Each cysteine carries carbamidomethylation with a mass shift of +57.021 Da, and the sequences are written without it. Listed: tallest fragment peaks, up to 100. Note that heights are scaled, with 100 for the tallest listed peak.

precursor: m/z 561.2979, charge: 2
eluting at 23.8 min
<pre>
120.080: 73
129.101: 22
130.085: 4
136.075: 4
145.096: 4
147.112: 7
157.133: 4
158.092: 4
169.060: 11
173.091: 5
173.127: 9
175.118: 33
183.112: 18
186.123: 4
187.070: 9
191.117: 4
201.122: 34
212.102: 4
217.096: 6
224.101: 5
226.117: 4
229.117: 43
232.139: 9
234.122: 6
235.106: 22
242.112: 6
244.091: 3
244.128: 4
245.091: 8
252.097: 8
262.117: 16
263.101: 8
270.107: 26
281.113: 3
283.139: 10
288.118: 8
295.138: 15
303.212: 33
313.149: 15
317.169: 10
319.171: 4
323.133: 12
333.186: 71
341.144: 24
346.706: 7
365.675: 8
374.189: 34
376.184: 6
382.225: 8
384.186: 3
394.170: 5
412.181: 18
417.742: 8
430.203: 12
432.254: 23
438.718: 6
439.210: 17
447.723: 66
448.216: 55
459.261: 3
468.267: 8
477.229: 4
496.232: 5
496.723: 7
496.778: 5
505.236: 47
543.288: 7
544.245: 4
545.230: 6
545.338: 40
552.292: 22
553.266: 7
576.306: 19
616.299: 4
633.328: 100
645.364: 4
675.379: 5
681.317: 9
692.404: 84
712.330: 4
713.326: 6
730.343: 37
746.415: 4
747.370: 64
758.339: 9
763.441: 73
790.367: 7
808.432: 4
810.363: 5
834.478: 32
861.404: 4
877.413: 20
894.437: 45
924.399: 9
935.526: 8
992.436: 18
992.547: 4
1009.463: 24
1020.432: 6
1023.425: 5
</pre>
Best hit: EGTAAFLEKR
Est. probability: 0.99
Chemical formula: C49H80N14O16
Precursor error: -5.7 ppm
Matched intensity: 35%
Backbone bonds with an ion: 9 of 9
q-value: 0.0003
Source protein: Enoyl-CoA hydratase/isomerase (Fjoh_0936, A5FLF7)
Location: 244-253
Taxon: Flavobacterium johnsoniae
Peak assignments: 120.08 [imm. F]; 158.09 [y1-NH3]; 169.06 [b2-H2O]; 175.12 [y1]; 187.07 [b2]; 226.12 [int. TAA-H2O]; 244.13 [int. TAA]; 270.11 [b3-H2O]; 288.12 [b3]; 303.21 [y2]; 341.14 [b4-H2O]; 346.71 [y5++]; 382.23 [y6++]; 412.18 [b5-H2O]; 417.74 [y7++]; 432.25 [y3]; 459.26 [y8-H2O++]; 468.27 [y8++]; 496.78 [y9++]; 545.34 [y4]; 552.29 [prec-H2O++]; 675.38 [y5-NH3]; 692.40 [y5]; 746.42 [y6-NH3]; 763.44 [y6]; 834.48 [y7]; 935.53 [y8]; 992.55 [y9]

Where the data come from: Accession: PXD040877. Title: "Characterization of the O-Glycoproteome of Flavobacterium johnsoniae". Species of origin: Flavobacterium johnsoniae UW101. Sample details: strain: UW101; material: soluble fraction; extract: SDS-PAGE gel bands, trypsin digest. Enzymatic digestion was performed using trypsin. Tandem mass spectra were obtained on Orbitrap Fusion Lumos.